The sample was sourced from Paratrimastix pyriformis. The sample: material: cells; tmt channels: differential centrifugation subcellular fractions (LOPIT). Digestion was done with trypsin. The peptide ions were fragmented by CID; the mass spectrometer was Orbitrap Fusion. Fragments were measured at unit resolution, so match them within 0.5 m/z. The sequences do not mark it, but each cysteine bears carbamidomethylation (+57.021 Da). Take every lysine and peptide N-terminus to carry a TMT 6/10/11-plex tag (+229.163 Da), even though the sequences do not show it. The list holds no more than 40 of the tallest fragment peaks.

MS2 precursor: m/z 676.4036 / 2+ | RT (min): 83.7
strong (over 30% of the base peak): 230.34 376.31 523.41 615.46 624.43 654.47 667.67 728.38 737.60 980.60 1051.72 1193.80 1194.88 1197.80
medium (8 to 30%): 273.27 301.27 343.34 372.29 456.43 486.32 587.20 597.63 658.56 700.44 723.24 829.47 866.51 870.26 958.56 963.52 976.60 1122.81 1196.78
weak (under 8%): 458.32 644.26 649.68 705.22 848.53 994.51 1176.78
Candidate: AANEITFK
Estimated probability: 0.99
Close rivals: n/a
Modified residues: only the fixed ones
Intensity explained: 62%
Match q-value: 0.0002
From protein: Transmembrane protein (PAPYR_4198, A0ABQ8UMV9)
Species: Paratrimastix pyriformis
Observed mass: 1350.793 Da
Order taken from the database: none
Peak labels:
273.27  a1
301.27  b1
372.29  b2
376.31  y1
458.32  a3
486.32  b3
523.41  y2
615.46  b4
624.43  y3
667.67  precursor-H2O++
700.44  a5
728.38  b5
737.60  y4
829.47  b6
848.53  y5-H2O
866.51  y5
958.56  b7-H2O
963.52  y6-NH3
976.60  b7
980.60  y6
1051.72  y7